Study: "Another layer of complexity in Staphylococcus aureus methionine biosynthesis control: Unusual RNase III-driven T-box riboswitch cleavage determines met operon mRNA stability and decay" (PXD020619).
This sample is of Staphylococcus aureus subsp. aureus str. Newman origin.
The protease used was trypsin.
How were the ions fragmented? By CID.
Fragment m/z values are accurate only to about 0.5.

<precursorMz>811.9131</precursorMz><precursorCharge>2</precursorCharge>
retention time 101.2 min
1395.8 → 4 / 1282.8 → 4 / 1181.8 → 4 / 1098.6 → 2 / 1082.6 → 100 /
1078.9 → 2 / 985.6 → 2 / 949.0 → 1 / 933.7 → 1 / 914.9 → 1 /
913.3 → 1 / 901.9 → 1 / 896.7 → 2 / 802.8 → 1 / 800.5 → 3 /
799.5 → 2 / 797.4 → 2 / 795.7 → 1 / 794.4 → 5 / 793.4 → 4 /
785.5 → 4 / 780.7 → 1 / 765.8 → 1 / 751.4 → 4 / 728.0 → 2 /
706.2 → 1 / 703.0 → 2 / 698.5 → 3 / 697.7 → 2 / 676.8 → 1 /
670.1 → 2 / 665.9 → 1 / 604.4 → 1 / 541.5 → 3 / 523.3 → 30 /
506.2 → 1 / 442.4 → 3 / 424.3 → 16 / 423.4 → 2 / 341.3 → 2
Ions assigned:
604.4	y5
751.4	y6 +F
985.6	y8 +AY
1082.6	y9 +P
1181.8	y10 +V
1282.8	y11 +T
1395.8	y12 +I
698.5	y12²⁺
341.3	b3 +[Carbamidomethyl]-AVI
442.4	b4 +T
541.5	b5 +V
424.3	b4-H2O
523.3	b5-H2O
Leading candidate: [Carbamidomethyl]-AVITVPAYFNDAER, probability 70%